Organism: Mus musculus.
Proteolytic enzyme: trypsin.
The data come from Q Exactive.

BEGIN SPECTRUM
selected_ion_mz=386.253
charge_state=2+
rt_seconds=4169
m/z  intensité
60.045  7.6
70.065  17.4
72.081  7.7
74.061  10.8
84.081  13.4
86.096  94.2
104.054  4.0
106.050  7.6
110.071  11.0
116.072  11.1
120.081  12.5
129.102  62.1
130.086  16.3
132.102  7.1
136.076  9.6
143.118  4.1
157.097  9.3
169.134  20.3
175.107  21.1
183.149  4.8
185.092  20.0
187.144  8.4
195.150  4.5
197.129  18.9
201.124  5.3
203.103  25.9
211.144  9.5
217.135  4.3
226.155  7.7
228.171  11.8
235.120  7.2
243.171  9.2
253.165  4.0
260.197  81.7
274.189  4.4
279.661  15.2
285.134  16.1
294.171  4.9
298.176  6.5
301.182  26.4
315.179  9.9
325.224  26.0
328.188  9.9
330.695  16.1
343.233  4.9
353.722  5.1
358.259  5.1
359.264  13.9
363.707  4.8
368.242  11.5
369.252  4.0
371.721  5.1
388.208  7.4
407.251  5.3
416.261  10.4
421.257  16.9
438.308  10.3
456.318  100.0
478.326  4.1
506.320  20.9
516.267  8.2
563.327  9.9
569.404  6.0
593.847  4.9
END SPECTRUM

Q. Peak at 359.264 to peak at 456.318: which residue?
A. The step is 97.054; proline (P) has residue mass 97.053 and matches it.

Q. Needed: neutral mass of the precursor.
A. In daltons, 770.491, from (m/z − 1.00728) × 2.

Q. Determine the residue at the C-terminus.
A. It is leucine or isoleucine (L/I).

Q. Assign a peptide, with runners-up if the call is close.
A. TTIPVKL
Estimated confidence: almost certain

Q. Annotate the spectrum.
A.
70.07 imm(P)
72.08 imm(V)
74.06 a(1)
84.08 imm(K-NH3)
86.10 imm(L/I)
132.10 y(1)
169.13 internal PV-CO
175.11 a(2)
183.15 internal IP-CO
185.09 b(2)-H2O
197.13 internal PV
203.10 b(2)
211.14 internal IP
228.17 internal VK
243.17 y(2)-NH3
260.20 y(2)
298.18 b(3)-H2O
325.22 internal PVK
359.26 y(3)
438.31 y(4)-H2O
456.32 y(4)
569.40 y(5)